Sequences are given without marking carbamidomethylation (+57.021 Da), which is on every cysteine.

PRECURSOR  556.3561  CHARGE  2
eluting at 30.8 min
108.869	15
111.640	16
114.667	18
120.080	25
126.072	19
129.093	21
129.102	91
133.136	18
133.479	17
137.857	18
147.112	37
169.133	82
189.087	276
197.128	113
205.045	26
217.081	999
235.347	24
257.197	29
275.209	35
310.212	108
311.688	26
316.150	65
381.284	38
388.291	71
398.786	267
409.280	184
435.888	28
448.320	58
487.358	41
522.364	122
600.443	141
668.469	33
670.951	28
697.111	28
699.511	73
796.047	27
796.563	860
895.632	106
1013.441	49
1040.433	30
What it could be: {"SEVPVLVIKK": "99%"}
Molecular formula: C52H94N12O14; Calculated monoisotopic mass: 1110.7012 Da; Matched intensity: 88%; Bonds covered: 8 of 9; Source protein: UspA domain protein (Fjoh_1627, A5FJF6); Position in protein: 133-142; Taxon: Flavobacterium johnsoniae; Observed mass: 1110.698 Da
Labelled peaks: 129.102 = y1-H2O | 147.112 = y1 | 169.133 = internal VP-CO | 189.087 = a2 | 197.128 = internal VP | 217.081 = b2 | 257.197 = y2-H2O | 275.209 = y2 | 310.212 = internal PVL | 316.150 = b3 | 388.291 = y3 | 398.786 = y7 2+ | 409.280 = internal VPVL | 448.320 = y8 2+ | 487.358 = y4 | 522.364 = internal PVLVI | 600.443 = y5 | 699.511 = y6 | 796.563 = y7 | 895.632 = y8

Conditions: The biological material was derived from Flavobacterium johnsoniae UW101. Experimental condition: strain: UW101; extract: SDS-PAGE gel bands, trypsin digest. Peptides were generated by digestion with trypsin. Which instrument? Orbitrap Fusion Lumos.